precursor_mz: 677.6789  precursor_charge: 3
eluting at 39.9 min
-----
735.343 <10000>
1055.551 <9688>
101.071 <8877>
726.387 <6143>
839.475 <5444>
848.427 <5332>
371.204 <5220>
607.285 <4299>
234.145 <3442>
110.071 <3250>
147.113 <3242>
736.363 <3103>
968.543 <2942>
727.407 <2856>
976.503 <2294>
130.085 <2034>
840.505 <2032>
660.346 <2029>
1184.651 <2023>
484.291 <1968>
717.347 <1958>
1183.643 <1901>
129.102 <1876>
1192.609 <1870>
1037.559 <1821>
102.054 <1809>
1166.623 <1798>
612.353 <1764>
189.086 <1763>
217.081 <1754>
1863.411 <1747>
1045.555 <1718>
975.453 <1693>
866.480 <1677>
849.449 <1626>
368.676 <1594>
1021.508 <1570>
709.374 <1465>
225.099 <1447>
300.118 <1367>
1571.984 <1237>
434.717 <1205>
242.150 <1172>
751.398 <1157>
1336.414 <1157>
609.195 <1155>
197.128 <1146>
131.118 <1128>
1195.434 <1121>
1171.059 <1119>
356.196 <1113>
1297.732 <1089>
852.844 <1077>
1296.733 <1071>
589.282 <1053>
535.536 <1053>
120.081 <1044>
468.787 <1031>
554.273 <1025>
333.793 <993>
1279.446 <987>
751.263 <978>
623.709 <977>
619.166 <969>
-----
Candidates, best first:
1. [+42.0106]-EQHGLQLQSEINQLHSK [firm]
Chemical formula: C86H139N27O30; Matched intensity: 57%; Backbone bonds with an ion: 12 of 16; Protein match: Early endosome antigen 1 (EEA1, Q15075); Location: 406-422; Organism: Homo sapiens
Matched peaks: y1 = 147.113 | y2 = 234.145 | y3 = 371.204 | y4 = 484.291 | y5 = 612.353 | y6 = 726.387 | y7 = 839.475 | y9 = 1055.551 | b2 = 300.118 | b5 = 607.285 | b6 = 735.343 | b7 = 848.427 | y1-H2O = 129.102 | y1-NH3 = 130.085 | internal-SE-CO = 189.086 | internal-SE = 217.081 | internal-HS = 225.099 | internal-LQ = 242.150 | internal-INQ = 356.196 | immonium Q = 101.071 | immonium E = 102.054 | immonium H = 110.071

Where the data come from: Sample organism: Homo sapiens. Protein cleavage by trypsin. For these spectra the fragmentation method was HCD.